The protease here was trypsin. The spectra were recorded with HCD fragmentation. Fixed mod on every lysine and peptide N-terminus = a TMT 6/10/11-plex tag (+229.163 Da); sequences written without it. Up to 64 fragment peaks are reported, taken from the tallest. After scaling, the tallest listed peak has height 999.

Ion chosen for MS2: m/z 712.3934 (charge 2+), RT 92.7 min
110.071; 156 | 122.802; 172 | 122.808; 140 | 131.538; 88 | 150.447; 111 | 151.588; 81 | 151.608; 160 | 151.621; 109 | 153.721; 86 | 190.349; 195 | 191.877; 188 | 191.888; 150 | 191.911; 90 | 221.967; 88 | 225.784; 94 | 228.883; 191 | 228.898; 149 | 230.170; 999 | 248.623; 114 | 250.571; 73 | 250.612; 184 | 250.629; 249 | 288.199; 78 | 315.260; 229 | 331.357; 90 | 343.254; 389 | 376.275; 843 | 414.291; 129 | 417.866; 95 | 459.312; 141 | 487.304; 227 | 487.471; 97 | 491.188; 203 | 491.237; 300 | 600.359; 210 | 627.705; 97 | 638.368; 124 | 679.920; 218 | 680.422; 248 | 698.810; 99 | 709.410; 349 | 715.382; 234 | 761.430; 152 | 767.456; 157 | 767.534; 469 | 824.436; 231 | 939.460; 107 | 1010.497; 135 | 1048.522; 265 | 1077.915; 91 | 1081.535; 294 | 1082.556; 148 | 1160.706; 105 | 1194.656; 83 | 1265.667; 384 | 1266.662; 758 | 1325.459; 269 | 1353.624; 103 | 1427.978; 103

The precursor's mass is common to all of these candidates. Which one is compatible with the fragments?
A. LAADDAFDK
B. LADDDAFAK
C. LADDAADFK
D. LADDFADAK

A = LAADDAFDK. Count of matched b and y ions: 12 for A, 6 for B, 9 for C and 6 for D.

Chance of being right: 0.99
Matched peaks:
m/z 376.275: y1 +K
m/z 638.368: y3 +FD
m/z 709.410: y4 +A
m/z 824.436: y5 +D
m/z 939.460: y6 +D
m/z 1010.497: y7 +A
m/z 1081.535: y8 +A
m/z 343.254: b1 +L
m/z 414.291: b2 +A
m/z 600.359: b4 +AD
m/z 715.382: b5 +D
m/z 1048.522: b8 +AFD
m/z 315.260: a1
m/z 230.170: tag ion